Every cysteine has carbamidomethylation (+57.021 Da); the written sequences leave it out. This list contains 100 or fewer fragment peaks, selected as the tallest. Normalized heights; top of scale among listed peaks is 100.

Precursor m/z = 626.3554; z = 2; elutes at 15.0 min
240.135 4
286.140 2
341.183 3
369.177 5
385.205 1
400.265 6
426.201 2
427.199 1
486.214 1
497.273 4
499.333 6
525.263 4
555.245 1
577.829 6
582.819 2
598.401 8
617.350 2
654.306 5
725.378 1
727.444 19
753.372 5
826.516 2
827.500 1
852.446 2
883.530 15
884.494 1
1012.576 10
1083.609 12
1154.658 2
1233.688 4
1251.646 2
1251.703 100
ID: PAAEGVEVVKPR
Chance of being right: 0.99
Molecular formula: C55H94N16O17 | Error: -1.6 ppm | Matched intensity: 94% | Specificity: one end was not made by the enzyme | Residues whose order the peaks leave open: K10-R12
Fragment ions: b3 240.14 | internal EGV 286.14 | a4 341.18 | b4 369.18 | internal GVEV 385.21 | y3 400.27 | b5 426.20 | a6 497.27 | y4 499.33 | b6 525.26 | y11++ 577.83 | y5 598.40 | precursor-H2O++ 617.35 | b7 654.31 | a8 725.38 | y6 727.44 | b8 753.37 | y7 826.52 | b9 852.45 | y8 883.53 | y9 1012.58 | y10 1083.61 | y11 1154.66 | precursor 1251.70

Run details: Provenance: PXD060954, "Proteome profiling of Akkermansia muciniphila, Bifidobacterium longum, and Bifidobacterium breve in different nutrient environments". Sample source (organism): Akkermansia muciniphila ATCC BAA-835. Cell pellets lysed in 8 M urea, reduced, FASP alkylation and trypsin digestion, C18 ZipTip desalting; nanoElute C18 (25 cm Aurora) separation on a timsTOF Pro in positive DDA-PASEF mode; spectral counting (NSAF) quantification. Experimental condition: strain: ATCC BAA-835; treatment: monoculture; medium: BHI base medium; material: cell pellet; time: 24 h. The proteins underwent trypsin digestion. Data acquired on timsTOF Pro.